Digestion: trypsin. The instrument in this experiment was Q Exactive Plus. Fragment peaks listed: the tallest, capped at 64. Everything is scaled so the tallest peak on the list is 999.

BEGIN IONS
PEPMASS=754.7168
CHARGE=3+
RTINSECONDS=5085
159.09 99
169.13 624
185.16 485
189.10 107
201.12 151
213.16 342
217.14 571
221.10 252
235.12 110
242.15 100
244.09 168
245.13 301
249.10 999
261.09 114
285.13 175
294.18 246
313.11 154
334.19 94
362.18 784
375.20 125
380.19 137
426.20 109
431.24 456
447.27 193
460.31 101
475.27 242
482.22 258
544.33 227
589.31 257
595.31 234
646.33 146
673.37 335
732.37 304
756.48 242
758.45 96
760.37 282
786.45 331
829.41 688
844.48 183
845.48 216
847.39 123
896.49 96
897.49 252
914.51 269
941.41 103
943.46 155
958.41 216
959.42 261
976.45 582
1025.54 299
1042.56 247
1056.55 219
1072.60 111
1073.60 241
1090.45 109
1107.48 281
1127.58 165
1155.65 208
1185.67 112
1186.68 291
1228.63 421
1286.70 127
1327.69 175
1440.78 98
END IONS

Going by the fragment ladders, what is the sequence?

The precursor, m/z 754.7168 with charge state 3+, has neutral mass 2261.129 Da.

y series, C-terminal end first, starting from the mass of water plus a proton (19.018):
y2 294.18: +275.16 = a gap consistent with F + K
y3 431.24: +137.06 = H
y4 544.33: +113.09 = L/I
y5 673.37: +129.04 = E
y6 786.45: +113.08 = L/I
y7 914.51: +128.06 = Q
y8 1042.56: +128.05 = Q
y9 1155.65: +113.09 = L/I
y10 1286.70: +131.05 = M
From the last y ion to the whole peptide (MH+): 975.44 = a stretch that the mass alone does not identify

b ions: N-terminus first, starting mass one proton (1.007):
b2 249.10: +248.09 = a gap consistent with M(+15.99) + T
b3 362.18: +113.08 = L/I
b4 475.27: +113.09 = L/I
b5 589.31: +114.04 = N
b6 646.33: +57.02 = G
b7 760.37: +114.04 = N
b9 976.45: +216.08 = a gap consistent with D + T, or E + S
b10 1107.48: +131.03 = M

These singly charged ions give only part of the sequence: <gap 248.09>LLNGN<gap 216.08>MLQQLELH<gap 275.16>. Read L as L or I.

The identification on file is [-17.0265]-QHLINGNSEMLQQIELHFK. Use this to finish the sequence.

[-17.0265]-QH accounts for the 248.09 gap (calc. 248.091).
SE accounts for the 216.08 gap (calc. 216.075).
FK accounts for the 275.16 gap (calc. 275.163).
Calculated mass 2261.126 Da; observed 2261.129 Da.

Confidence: 0.99
Explained peaks: 249.10 = b2; 362.18 = b3; 976.45 = b9; 431.24 = y3; 673.37 = y5; 786.45 = y6; 1025.54 = y8-NH3; 760.37 = b7; 1107.48 = b10; 914.51 = y7; 959.42 = b9-NH3; 589.31 = b5; 221.10 = a2; 897.49 = y7-NH3; 1042.56 = y8; 294.18 = y2; 475.27 = b4; 544.33 = y4; 1155.65 = y9; 447.27 = a4; 285.13 = HF internal; 646.33 = b6; 380.19 = ELH internal; 1286.70 = y10; 261.09 = EM internal; 1090.45 = b10-NH3; 242.15 = LQ internal; 896.49 = y7-H2O; 334.19 = a3
Likely interfering peptide: LMNESLMLVTALNPHIGYDK/3 at m/z 753.72, with 245.13 = b2; 482.22 = y4; 595.31 = y5; 732.37 = y6; 829.41 = y7; 943.46 = y8; 1056.55 = y9; 1127.58 = y10; 1228.63 = y11; 1327.69 = y12; 1440.78 = y13